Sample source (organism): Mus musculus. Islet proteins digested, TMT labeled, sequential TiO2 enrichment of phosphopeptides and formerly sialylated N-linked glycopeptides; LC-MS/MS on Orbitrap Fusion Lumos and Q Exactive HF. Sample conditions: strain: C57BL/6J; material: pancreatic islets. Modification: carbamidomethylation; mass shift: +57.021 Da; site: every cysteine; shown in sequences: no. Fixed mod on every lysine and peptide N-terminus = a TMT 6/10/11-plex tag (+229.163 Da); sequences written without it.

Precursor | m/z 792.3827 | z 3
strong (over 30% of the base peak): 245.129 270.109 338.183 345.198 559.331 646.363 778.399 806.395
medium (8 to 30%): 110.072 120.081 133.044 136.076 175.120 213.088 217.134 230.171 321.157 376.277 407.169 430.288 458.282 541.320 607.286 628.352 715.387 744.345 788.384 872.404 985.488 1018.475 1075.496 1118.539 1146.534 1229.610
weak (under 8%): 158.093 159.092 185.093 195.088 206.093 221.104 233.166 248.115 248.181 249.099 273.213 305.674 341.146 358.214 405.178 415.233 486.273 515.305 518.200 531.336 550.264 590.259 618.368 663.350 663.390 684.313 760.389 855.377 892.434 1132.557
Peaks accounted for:
y(1) 175.120
y(2) 338.183
y(4) 550.264
y(5) 607.286
y(6) 744.345
y(7) 872.404
y(8) 985.488
y(9) 1132.557
y(10) 1229.610
b(1) 345.198
b(2) 458.282
b(3) 559.331
b(4) 646.363
b(5) 806.395
b(7) 1018.475
b(8) 1075.496
b(9) 1146.534
y(1)-NH3 158.093
y(2)-NH3 321.157
y(5)-NH3 590.259
y(7)-NH3 855.377
b(3)-H2O 541.320
b(4)-H2O 628.352
b(5)-H2O 788.384
a(2) 430.288
a(3) 531.336
a(4) 618.368
a(5) 778.399
a(9) 1118.539
internal PD-CO 185.093
internal HG 195.088
internal PD 213.088
internal PF-CO 217.134
internal PF 245.129
internal PDG 270.109
internal PDGA 341.146
internal PFI 358.214
internal HGPD 407.169
internal PFIQ 486.273
H immonium 110.072
F immonium 120.081
C(cam) immonium 133.044
Y immonium 136.076
tag ion 230.171
Suggested sequence: N(deam)LTSCPDGAPFIQHGPDYR
Assignment confidence: 0.99
Modifications: deamidation on N1
Calculated monoisotopic mass: 2374.1215 Da
Source protein: Sodium/potassium-transporting ATPase subunit beta-3 (Atp1b3, P97370)
Location: 124-142
Order not shown by the fragments: P6-D7, P16-D17